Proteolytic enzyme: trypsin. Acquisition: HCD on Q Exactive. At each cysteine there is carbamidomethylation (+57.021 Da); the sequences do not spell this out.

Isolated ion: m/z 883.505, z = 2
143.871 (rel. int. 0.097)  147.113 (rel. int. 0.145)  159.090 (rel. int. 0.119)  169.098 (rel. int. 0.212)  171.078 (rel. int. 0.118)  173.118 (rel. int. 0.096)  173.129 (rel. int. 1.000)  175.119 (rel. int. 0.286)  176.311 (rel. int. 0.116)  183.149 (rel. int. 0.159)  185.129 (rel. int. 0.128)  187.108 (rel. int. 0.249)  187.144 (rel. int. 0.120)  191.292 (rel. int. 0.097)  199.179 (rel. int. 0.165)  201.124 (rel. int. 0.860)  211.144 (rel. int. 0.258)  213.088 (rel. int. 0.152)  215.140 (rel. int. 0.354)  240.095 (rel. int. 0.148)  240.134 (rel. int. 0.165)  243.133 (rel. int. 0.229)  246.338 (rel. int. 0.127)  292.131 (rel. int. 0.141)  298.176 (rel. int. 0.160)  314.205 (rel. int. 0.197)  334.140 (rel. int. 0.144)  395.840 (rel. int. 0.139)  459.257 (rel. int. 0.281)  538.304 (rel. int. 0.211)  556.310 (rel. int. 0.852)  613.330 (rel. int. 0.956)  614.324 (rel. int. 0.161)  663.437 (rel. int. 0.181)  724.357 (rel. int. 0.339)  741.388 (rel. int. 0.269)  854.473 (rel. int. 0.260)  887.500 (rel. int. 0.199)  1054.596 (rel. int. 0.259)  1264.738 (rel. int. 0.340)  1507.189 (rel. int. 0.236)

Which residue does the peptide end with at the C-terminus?
Lysine (K).

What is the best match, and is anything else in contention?
  TVLSTPLSLIQGPPGTGK	99%

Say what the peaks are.
147.11  y1
173.13  a2
183.15  PL-CO internal
187.11  y2-NH3
201.12  b2
211.14  PL internal
298.18  PLS internal
314.21  b3
459.26  y5
538.30  y6-H2O
556.31  y6
613.33  y7
724.36  y8-NH3
741.39  y8
854.47  y9
1054.60  y11
1264.74  y13

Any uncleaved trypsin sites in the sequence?
No site was missed.

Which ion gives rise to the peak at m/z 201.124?
It is b2 at m/z 201.124: the first 2 residues (TV), charge 1+.